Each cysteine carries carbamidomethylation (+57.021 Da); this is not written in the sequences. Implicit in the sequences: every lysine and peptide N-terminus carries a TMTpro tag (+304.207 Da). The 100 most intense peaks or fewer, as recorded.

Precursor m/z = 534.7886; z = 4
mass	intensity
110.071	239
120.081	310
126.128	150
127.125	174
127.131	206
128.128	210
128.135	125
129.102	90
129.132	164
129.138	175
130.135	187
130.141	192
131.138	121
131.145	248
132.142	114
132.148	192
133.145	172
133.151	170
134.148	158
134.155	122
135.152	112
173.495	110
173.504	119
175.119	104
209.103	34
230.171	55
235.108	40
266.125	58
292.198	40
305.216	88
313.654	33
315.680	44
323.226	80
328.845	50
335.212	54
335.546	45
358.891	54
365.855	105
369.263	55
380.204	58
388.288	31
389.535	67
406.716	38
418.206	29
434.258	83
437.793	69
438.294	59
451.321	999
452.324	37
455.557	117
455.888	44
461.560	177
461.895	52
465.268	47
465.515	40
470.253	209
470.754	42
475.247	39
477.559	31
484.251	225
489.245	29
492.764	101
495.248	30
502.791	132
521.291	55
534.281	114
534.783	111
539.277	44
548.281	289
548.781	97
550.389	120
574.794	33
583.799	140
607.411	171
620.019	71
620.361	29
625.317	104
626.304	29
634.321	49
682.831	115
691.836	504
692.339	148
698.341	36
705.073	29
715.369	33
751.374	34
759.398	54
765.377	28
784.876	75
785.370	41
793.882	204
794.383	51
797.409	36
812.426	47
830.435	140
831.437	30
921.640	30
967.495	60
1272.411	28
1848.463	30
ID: ESHTAHQATDFGVK [0.99]
Modifications: only the fixed ones
Bonds covered: 12 of 13
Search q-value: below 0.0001
Organism: Mus musculus
Measured neutral mass: 2135.125 Da
What each peak is: 451.321 y1, 550.389 y2, 607.411 y3, 434.258 b1, 521.291 b2, 759.398 b4, 380.204 b4^2, 830.435 b5, 967.495 b6, 484.251 b6^2, 548.281 b7^2, 365.855 b7^3, 583.799 b8^2, 389.535 b8^3, 634.321 b9^2, 691.836 b10^2, 461.560 b10^3, 765.377 b11^2, 793.882 b12^2, 812.426 b5-H2O, 406.716 b5-H2O^2, 475.247 b6-H2O^2, 539.277 b7-H2O^2, 574.794 b8-H2O^2, 625.317 b9-H2O^2, 682.831 b10-H2O^2, 784.876 b12-H2O^2, 209.103 int(AH), 266.125 int(HQ), 110.071 imm H, 120.081 imm F, 305.216 intact tag, 126.128 tag reporter, 127.125 tag reporter, 127.131 tag reporter, 128.128 tag reporter, 128.135 tag reporter, 129.132 tag reporter, 129.138 tag reporter, 130.135 tag reporter, 130.141 tag reporter, 131.138 tag reporter, 131.145 tag reporter, 132.142 tag reporter, 132.148 tag reporter, 133.145 tag reporter, 133.151 tag reporter, 134.148 tag reporter, 134.155 tag reporter, 135.152 tag reporter, 452.324 y1+i, 461.895 b10^3+i, 548.781 b7^2+i, 692.339 b10^2+i, 785.370 b12-H2O^2+i, 794.383 b12^2+i, 831.437 b5+i

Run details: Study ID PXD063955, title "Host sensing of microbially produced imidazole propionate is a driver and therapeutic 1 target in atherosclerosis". The specimen is from Mus musculus. The study tests whether the microbial metabolite imidazole propionate (ImP) drives atherosclerosis through the imidazoline-1 receptor in myeloid cells. Mouse bone marrow-derived macrophages and embryonic fibroblasts were treated in vitro with or without ImP (10 µM), with or without the receptor antagonist AGN192403, for 3 h, then analysed by proteomics and phosphoproteomics. Digestion: trypsin. Instrument: Orbitrap Fusion; fragmentation: HCD.